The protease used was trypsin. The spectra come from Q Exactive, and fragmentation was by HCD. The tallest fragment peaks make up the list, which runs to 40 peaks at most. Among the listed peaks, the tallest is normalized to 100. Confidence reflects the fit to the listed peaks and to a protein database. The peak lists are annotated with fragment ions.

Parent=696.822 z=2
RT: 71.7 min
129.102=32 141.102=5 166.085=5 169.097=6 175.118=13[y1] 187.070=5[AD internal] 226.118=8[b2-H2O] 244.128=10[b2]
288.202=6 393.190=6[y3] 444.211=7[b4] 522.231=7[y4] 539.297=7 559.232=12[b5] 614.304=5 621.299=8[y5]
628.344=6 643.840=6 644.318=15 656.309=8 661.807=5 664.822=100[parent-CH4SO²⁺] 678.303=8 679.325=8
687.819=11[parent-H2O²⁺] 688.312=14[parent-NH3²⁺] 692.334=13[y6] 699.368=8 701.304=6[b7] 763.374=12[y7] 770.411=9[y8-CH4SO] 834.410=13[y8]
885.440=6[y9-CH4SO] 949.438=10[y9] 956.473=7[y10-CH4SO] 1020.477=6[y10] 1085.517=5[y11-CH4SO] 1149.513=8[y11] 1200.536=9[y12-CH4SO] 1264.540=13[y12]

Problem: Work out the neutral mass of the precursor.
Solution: It is 1391.629 Da, since (m/z − 1.00728) × 2 gives that value.

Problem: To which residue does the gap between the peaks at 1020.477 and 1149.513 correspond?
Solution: The observed gap, 129.036, agrees with the residue mass of glutamate (E), 129.043.

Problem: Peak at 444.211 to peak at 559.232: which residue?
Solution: Taking the difference yields 115.021, in agreement with aspartate (D), residue mass 115.027.

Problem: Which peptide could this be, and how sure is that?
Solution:
1) KDEADAAAVEAM[+15.9949]R (prob. 99%)

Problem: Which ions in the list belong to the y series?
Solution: y1, y3, y4, y5, y6, y7, y8, y9, y10, y11 and y12.

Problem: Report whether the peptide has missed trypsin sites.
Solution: Uncut after K1; total 1.